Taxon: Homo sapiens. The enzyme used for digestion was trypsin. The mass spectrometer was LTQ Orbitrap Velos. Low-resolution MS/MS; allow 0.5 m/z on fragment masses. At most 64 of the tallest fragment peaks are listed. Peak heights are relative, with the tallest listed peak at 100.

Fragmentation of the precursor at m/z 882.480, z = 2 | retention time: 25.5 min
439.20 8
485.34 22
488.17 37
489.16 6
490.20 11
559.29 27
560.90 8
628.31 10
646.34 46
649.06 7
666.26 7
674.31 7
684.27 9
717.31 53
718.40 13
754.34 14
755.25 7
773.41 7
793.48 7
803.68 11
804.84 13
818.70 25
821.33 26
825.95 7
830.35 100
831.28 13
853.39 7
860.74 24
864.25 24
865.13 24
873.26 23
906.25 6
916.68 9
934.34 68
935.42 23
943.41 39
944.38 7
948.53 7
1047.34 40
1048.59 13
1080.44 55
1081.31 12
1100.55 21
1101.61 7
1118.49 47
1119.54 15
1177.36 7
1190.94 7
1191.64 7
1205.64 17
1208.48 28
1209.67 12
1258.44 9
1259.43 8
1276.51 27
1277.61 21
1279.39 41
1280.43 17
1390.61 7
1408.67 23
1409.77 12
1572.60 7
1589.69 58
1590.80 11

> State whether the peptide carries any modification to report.
Negative.

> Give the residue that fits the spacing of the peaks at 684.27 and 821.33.
The observed gap, 137.06, agrees with the residue mass of histidine (H), 137.06.

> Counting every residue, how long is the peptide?
The peptide is 17 residues long.

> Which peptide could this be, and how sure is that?
1) AGKVEAQHILASAPTDR (0.99)

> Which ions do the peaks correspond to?
488.17 [y4]; 559.29 [y5 +A]; 646.34 [y6 +S]; 717.31 [y7 +A]; 830.35 [y8 +L]; 943.41 [y9 +I]; 1080.44 [y10 +H]; 1208.48 [y11 +Q]; 1279.39 [y12 +A]; 1408.67 [y13 +E]; 754.34 [y14(2+) +V]; 818.70 [y15(2+) +K]; 485.34 [b5]; 684.27 [b7 +AQ]; 821.33 [b8 +H]; 934.34 [b9 +I]; 1047.34 [b10 +L]; 1118.49 [b11 +A]; 1205.64 [b12 +S]; 1276.51 [b13 +A]; 1589.69 [b16 +PTD]; 628.31 [y6-H2O]; 1191.64 [y11-NH3]; 1390.61 [y13-H2O]; 666.26 [b7-H2O]; 1100.55 [b11-H2O]; 1258.44 [b13-H2O]; 1572.60 [b16-NH3]; 873.26 [prec-H2O(2+)]; 489.16 [y4 13C]; 718.40 [y7 13C]; 831.28 [y8 13C]; 935.42 [b9 13C]; 944.38 [y9 13C]; 1081.31 [y10 13C]; 1119.54 [b11 13C]; 1209.67 [y11 13C]; 1277.61 [b13 13C]; 1280.43 [y12 13C]; 1409.77 [y13 13C]; 1590.80 [b16 13C]